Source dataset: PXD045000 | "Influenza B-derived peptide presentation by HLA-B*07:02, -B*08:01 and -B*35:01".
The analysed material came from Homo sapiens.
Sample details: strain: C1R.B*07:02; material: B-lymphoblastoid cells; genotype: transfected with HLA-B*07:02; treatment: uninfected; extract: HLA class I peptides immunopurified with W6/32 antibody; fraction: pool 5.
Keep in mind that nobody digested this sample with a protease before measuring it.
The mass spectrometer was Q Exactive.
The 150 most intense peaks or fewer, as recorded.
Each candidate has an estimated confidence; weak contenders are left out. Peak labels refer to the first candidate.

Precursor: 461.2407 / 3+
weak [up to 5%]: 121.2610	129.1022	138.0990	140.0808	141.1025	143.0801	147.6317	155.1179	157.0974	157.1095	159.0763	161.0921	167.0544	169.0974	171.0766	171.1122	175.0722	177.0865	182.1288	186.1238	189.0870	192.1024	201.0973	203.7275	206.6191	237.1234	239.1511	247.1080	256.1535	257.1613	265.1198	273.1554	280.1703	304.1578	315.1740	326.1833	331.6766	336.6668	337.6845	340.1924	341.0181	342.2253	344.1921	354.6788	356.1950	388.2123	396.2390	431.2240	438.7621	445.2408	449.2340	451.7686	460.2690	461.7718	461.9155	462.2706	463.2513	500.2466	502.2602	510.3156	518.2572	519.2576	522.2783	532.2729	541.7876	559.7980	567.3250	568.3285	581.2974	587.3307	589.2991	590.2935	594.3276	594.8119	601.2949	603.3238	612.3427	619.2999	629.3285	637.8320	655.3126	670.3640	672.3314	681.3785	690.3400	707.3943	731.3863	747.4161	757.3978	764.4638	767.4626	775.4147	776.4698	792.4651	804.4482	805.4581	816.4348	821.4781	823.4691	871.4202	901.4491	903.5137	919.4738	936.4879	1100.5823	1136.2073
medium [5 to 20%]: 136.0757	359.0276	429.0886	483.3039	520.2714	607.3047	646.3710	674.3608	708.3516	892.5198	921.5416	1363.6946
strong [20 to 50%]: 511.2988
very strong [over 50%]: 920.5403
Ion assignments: 177.09 -> y2; 463.25 -> y5; 520.27 -> y6; 607.30 -> y7; 304.16 -> y7++; 708.35 -> y8; 354.68 -> y8++; 871.42 -> y9; 206.62 -> b4++; 511.30 -> b5; 256.15 -> b5++; 674.36 -> b6; 337.68 -> b6++; 775.41 -> b7; 388.21 -> b7++; 919.47 -> b9; 559.80 -> b11++; 603.32 -> b12++; 159.08 -> y2-H2O; 445.24 -> y5-H2O; 502.26 -> y6-H2O; 589.30 -> y7-H2O; 690.34 -> y8-H2O; 757.40 -> b7-H2O; 901.45 -> b9-H2O; 1100.58 -> b11-H2O; 594.81 -> b12-NH3++; 637.83 -> b13-H2O++; 157.10 -> a2; 483.30 -> a5; 646.37 -> a6; 747.42 -> a7; 257.16 -> internal GKA; 273.16 -> internal SGK; 344.19 -> internal SGKA; 587.33 -> internal PRAVY; 136.08 -> immonium Y
Candidate: SPRAVYTSGKASSA, probability 90%
Formula: C58H96N18O21
Intensity explained: 40%
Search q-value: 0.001
Taxon: Homo sapiens
Neutral mass: 1380.700 Da